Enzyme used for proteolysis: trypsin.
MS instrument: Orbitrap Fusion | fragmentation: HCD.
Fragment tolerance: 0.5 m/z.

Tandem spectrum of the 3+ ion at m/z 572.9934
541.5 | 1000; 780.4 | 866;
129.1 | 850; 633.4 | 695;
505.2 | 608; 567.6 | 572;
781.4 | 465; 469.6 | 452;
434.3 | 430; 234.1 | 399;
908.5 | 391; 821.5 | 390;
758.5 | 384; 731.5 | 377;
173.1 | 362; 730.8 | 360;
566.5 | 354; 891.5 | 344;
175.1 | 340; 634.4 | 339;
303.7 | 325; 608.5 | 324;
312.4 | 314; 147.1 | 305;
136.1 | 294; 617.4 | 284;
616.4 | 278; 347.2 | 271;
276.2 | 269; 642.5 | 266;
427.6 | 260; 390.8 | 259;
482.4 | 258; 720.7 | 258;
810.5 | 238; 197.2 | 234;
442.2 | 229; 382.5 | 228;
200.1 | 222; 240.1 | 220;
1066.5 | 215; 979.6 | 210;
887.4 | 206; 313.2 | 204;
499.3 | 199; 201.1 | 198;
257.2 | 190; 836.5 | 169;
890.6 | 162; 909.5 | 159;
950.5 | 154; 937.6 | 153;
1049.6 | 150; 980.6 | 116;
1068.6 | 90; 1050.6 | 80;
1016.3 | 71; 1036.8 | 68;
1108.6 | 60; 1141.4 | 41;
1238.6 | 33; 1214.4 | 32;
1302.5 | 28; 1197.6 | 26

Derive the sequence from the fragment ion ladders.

The precursor at m/z 572.9934, charge 3+, has a neutral mass of 1715.958 Da.

y ladder, starting at 19.018 for water plus a proton, read from the C-terminus:
y1 147.1: +128.1 = K/Q
y2 234.1: +87.0 = S
y3 347.2: +113.1 = L/I
y4 434.3: +87.1 = S
y5 505.2: +70.9 = A
y6 633.4: +128.2 = K/Q
y7 780.4: +147.0 = F
y8 908.5: +128.1 = K/Q
y9 979.6: +71.1 = A
y10 1066.5: +86.9 = S
MH+ - last y ion: 650.5 = a gap of unknown composition

Series: b; read from: N-terminus; start: a proton (1.007):
b2 257.2: +256.2 = possibly K/Q + K/Q
b? 937.6: +680.4 = a gap of unknown composition

From b 257.2, y 1066.5 and the neutral mass: 394.3 = a gap of unknown composition

The steps fix [gap 256.2][gap 394.3]SA(K/Q)F(K/Q)ASLS(K/Q), where a mass stands for residues that they leave open. Read L as L or I.

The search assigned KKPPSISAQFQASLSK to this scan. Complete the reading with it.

256.2: KK, 256.190 by calculation
394.3: PPSI, 394.222 by calculation
The whole peptide comes to 1715.957 Da, against 1715.958 measured.

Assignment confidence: very strong
Interpreted peaks:
- 147.1: y1 +K
- 234.1: y2 +S
- 347.2: y3 +L
- 434.3: y4 +S
- 505.2: y5 +A
- 633.4: y6 +Q
- 780.4: y7 +F
- 390.8: y7++
- 908.5: y8 +Q
- 979.6: y9 +A
- 1066.5: y10 +S
- 730.8: y14++
- 257.2: b2 +KK
- 937.6: b9
- 469.6: b9++
- 642.5: b12++ +FQA
- 616.4: y6-NH3
- 1049.6: y10-NH3
- 129.1: y1-H2O or b2++
- 634.4: y6 isotope
- 781.4: y7 isotope
- 909.5: y8 isotope
- 980.6: y9 isotope
- 1050.6: y10-NH3 isotope